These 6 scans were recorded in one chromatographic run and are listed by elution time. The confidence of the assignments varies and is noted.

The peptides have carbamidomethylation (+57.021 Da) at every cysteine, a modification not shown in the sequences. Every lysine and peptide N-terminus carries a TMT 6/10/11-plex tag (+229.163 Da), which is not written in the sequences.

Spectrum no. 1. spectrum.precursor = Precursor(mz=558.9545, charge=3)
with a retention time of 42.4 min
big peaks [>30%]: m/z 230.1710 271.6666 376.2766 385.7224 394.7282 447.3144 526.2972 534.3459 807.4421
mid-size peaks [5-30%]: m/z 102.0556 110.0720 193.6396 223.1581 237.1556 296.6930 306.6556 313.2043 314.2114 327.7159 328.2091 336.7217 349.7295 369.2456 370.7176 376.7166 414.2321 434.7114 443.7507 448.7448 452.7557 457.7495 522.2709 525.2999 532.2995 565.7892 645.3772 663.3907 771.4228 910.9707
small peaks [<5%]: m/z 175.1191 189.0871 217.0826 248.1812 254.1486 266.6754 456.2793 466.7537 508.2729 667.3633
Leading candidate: RSS(ph)LDGSESAK (0.95)
Formula: C60[13C]8H118N17[15N]2O27P
Backbone bonds with an ion: 7 of 10
Fragment annotation: E immonium 102.0556; internal SE-CO 189.0871; b1²⁺ 193.6396; internal SE 217.0826; whole tag 230.1710; b2²⁺ 237.1556; b3-H3PO4²⁺ 271.6666; b4-H3PO4²⁺ 328.2091; y1 376.2766; b5-H3PO4²⁺ 385.7224; b6-H3PO4²⁺ 414.2321; b5²⁺ 434.7114; y2 447.3144; b2-NH3 456.2793; b7-H3PO4²⁺ 457.7495; b8-H3PO4²⁺ 522.2709; precursor-H3PO4³⁺ 526.2972; y3 534.3459; b9-H3PO4²⁺ 565.7892; y4-H2O 645.3772; y4 663.3907; y6 807.4421

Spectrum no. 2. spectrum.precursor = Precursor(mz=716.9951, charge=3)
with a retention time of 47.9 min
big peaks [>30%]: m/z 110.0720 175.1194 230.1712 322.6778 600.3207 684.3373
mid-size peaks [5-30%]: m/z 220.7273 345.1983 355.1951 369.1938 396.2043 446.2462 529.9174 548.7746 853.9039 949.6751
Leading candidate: DTPGHGSGWAET(ph)PRTDR (0.80); else DTPGHGS(ph)GWAETPRTDR (0.05)
Too few site-determining ions to place the modification firmly.
Fragment annotation under the best match: H immonium 110.0720; y1 175.1194; whole tag 230.1712; y5²⁺ 322.6778; b1 345.1983; b5²⁺ 369.1938; b2 446.2462; b4 600.3207; precursor-H3PO4³⁺ 684.3373; y16-H3PO4²⁺ 853.9039

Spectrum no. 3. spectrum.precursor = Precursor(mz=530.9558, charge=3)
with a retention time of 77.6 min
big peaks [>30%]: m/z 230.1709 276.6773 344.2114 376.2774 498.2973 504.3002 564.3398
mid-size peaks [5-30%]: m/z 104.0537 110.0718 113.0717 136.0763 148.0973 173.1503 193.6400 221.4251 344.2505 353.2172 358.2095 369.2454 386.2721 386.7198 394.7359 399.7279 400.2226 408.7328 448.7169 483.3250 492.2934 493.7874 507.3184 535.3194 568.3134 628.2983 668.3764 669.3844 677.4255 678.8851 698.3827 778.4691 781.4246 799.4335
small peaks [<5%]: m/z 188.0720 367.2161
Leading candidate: RPS(ph)YTLGMK (0.99)
Formula: C62[13C]8H118N15[15N]2O20PS
Backbone bonds with an ion: 7 of 8
Fragment annotation: M immonium 104.0537; Y immonium 136.0763; b1²⁺ 193.6400; whole tag 230.1709; b3-H3PO4²⁺ 276.6773; b4-H3PO4²⁺ 358.2095; y1 376.2774; b1 386.2721; b5-H3PO4²⁺ 408.7328; b5-H2O²⁺ 448.7169; b2 483.3250; b7-H3PO4²⁺ 493.7874; precursor-H3PO4³⁺ 498.2973; y2 507.3184; y3 564.3398; y4 677.4255; y5 778.4691

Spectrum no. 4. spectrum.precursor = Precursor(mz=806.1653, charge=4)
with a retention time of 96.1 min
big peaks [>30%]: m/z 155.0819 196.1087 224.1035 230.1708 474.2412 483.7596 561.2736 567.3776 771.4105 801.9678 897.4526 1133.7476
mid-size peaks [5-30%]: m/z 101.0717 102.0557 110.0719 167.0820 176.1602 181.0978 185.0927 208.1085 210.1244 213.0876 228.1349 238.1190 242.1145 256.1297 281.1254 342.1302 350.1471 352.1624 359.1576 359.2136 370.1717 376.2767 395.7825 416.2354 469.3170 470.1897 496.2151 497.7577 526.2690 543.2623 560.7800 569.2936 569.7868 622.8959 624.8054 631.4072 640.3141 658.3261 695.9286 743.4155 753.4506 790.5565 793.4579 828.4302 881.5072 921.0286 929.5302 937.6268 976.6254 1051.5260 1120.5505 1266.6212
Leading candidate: EDSPLGS(ph)PGSQPGTPDEQPVFGKK (0.99)
Formula: C130[13C]12H225N31[15N]3O48P
Backbone bonds with an ion: 14 of 23
Fragment annotation: Q immonium 101.0717; E immonium 102.0557; internal PG 155.0819; internal SP-H2O 167.0820; internal SP 185.0927; internal PD 213.0876; internal PGS-H2O 224.1035; whole tag 230.1708; internal PGT-H2O 238.1190; internal PGS 242.1145; internal PGT 256.1297; internal PDE 342.1302; b1 359.2136; internal PGSQ 370.1717; y1 376.2767; y3²⁺ 395.7825; y4²⁺ 469.3170; internal PDEQ 470.1897; b2 474.2412; b3-H2O 543.2623; b3 561.2736; y6²⁺ 567.3776; y7-NH3²⁺ 622.8959; y7²⁺ 631.4072; b4-H2O 640.3141; b4 658.3261; y8²⁺ 695.9286; a5 743.4155; b5 771.4105; y3 790.5565; y10-NH3²⁺ 793.4579; y10²⁺ 801.9678; b6 828.4302; b7-H3PO4 897.4526; y13²⁺ 929.5302; y4 937.6268; b9-H3PO4 1051.5260; y6 1133.7476; b11-H3PO4 1266.6212

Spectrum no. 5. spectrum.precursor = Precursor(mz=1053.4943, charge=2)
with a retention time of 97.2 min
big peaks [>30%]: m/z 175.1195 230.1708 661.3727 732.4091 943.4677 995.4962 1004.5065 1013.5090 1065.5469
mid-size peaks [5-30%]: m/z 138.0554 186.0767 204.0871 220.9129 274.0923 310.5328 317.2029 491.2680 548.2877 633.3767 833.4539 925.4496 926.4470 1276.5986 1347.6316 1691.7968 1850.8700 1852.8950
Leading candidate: SSSGLATYS(ph)PPMGAVSER (0.90)
Formula: C83[13C]4H142N22[15N]O33PS
Backbone bonds with an ion: 8 of 17
Fragment annotation: y1 175.1195; whole tag 230.1708; b1 317.2029; b3 491.2680; b4 548.2877; a5 633.3767; b5 661.3727; b6 732.4091; b7 833.4539; y9-H2O 925.4496; y9-NH3 926.4470; y9 943.4677; precursor-H3PO4²⁺ 1004.5065; b9-H3PO4 1065.5469; y12-H3PO4 1276.5986; y13-H3PO4 1347.6316; y17-H3PO4 1691.7968

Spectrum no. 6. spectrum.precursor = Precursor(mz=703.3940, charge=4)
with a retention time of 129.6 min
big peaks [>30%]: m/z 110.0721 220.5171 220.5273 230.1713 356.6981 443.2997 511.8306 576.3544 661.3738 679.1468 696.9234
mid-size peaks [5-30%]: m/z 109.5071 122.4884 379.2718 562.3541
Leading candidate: KVAAGHELQPLAIVDQRPS(ph)SR (0.45); else KVAAGHELQPLAIVDQRPSS(ph)R (0.40)
Too few site-determining ions to place the modification firmly.
Fragment annotation under the best match: H immonium 110.0721; whole tag 230.1713; y6-H3PO4²⁺ 356.6981; b3²⁺ 379.2718; b5²⁺ 443.2997; b6²⁺ 511.8306; b7²⁺ 576.3544; b9²⁺ 696.9234

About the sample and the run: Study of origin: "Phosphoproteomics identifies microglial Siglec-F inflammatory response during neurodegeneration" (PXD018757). The sample under study is from Mus musculus. Urea lysis, trypsin digestion, TMT 6/10-plex labelling, pTyr IP plus IMAC, pSer/pThr motif IP, high-pH fractionation, Fe-NTA; nanoLC-MS/MS on Q Exactive Plus/HF-X Orbitrap, HCD. Conditions of this sample: method: TMT labelled, phosphopeptide enrichment, LC-MS/MS. The protease used was trypsin. The spectra were recorded with HCD fragmentation.